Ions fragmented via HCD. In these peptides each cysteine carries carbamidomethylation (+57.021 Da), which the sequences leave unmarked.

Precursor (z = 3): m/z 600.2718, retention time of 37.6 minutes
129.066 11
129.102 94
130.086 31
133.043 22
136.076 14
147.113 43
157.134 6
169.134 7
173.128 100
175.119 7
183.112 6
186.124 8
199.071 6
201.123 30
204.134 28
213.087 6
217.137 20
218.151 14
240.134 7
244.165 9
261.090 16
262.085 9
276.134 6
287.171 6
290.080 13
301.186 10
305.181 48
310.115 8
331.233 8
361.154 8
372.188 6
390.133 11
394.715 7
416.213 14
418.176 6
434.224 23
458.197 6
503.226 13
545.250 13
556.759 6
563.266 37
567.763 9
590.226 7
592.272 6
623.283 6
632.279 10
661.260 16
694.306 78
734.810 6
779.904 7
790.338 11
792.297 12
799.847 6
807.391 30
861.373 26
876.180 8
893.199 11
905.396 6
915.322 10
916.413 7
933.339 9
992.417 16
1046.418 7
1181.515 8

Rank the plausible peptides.
SLCEKGDAMIMEETGK
How sure: 99%

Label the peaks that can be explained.
147.113 y1
204.134 y2
305.181 y3
434.224 y4
563.266 y5
694.306 y6
807.391 y7
1181.515 y11
799.847 y14^2
201.123 b2
361.154 b3
790.338 b7
861.373 b8
992.417 b9
129.102 y1-18
130.086 y1-17
186.124 y2-18
287.171 y3-18
416.213 y4-18
545.250 y5-18
183.112 b2-18
173.128 a2
261.090 int(ME)
262.085 int(CE-28)
290.080 int(CE)
372.188 int(KGDA)
390.133 int(MEE)
418.176 int(CEK)
133.043 immonium C(cam)

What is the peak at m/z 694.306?
m/z 694.306, ion y6, the last 6 residues (MEETGK), charge 1+.

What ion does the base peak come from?
m/z 173.128 is due to a2, that is, the first 2 residues (SL), charge 1+, minus CO.

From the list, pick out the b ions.
b2, b3, b7, b8 and b9.